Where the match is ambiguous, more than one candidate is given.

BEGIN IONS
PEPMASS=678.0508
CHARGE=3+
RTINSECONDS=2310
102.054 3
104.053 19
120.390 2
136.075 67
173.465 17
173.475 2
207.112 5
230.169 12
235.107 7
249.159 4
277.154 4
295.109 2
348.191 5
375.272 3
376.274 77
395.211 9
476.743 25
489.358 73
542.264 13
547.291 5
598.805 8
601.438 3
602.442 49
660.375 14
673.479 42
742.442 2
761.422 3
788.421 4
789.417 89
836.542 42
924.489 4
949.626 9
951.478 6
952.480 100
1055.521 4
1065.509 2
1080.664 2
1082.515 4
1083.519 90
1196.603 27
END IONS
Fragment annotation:
y1 +K[TMT6plex]: 376.274
y2 +L: 489.358
y3 +L: 602.442
y4 +A: 673.479
y5 +Y: 836.542
y6 +I: 949.626
y7 +M: 1080.664
b3 +[TMT6plex]-DTT: 547.291
b4 +L: 660.375
b5 +E: 789.417
b6 +Y: 952.480
b7 +M: 1083.519
b8 +I: 1196.603
b7-H2O: 1065.509
a5: 761.422
a6: 924.489
a7: 1055.521
internal YA-CO: 207.112
internal YA: 235.107
internal IY-CO: 249.159
internal IY: 277.154
internal YM: 295.109
internal IYA: 348.191
imm(E): 102.054
imm(M): 104.053
imm(Y): 136.075
intact tag: 230.169
Top hit: [TMT6plex]-DTTLEYMIYALLK[TMT6plex]
Confidence: confident, 99%
Elemental formula: C89[13C]8H156N16[15N]2O26S
Calculated monoisotopic mass: 2031.1368 Da
Precursor mass error: -3.1 ppm
Matched intensity: 89%
Cleavages seen: 10 of 12
Neutral mass: 2031.131 Da
Residues the ladder does not order: D1-T3

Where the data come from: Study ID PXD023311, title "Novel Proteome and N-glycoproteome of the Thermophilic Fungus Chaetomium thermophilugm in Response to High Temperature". Origin (species): Thermochaetoides thermophila. Experimental condition: strain: CGMCC 3.17990; material: mycelium; medium: CCM medium; time: 3 days growth; temperature: 30, 50 and 55 °C mixed in one TMT set; fraction: 1. The protease here was trypsin. Fragmentation: HCD; instrument: Q Exactive Plus.